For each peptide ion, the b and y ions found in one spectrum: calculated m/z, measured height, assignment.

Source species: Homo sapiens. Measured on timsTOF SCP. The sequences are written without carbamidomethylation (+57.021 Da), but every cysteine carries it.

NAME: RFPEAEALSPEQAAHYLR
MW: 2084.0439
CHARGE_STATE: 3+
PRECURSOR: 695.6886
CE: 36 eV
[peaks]
288.203/678 [y2]
365.680/422 [b6(2+)]
365.703/504 [y6(2+)]
401.198/839 [b7(2+)]
401.230/46 [b3]
429.733/532 [y7(2+)]
451.266/211 [y3]
501.256/435 [b9(2+)]
530.272/380 [b4]
542.780/999 [y9(2+)]
586.296/550 [y10(2+)]
588.325/92 [y4]
601.309/257 [b5]
659.362/316 [y5]
713.852/555 [b13(2+)]
730.352/247 [b6]
730.399/367 [y6]
749.370/568 [b14(2+)]
801.389/504 [b7]
858.458/399 [y7]
891.444/390 [y16(2+)]
899.431/541 [b16(2+)]
914.473/490 [b8]
1001.505/275 [b9]
1084.553/247 [y9]
1171.585/55 [y10]
1227.600/225 [b11]
1355.707/412 [y12]
//

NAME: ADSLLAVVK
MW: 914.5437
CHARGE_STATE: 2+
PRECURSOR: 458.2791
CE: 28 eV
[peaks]
246.181/278 [y2]
274.103/352 [b3]
345.250/811 [y3]
387.187/570 [b4]
416.287/620 [y4]
500.271/473 [b5]
529.371/999 [y5]
642.455/399 [y6]
729.487/268 [y7]
844.514/349 [y8]
//

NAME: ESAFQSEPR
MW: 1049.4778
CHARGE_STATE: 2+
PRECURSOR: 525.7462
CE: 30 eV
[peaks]
272.172/544 [y2]
288.119/379 [b3]
401.214/393 [y3]
488.246/999 [y4]
563.246/198 [b5]
616.305/782 [y5]
763.373/508 [y6]
834.410/335 [y7]
921.442/444 [y8]
//

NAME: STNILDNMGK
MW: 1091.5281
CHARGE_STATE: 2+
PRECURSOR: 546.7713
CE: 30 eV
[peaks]
303.130/722 [b3]
335.175/645 [y3]
416.214/653 [b4]
449.218/853 [y4]
529.298/561 [b5]
564.245/999 [y5]
677.329/915 [y6]
790.413/169 [y7]
889.408/384 [b8]
904.456/138 [y8]
//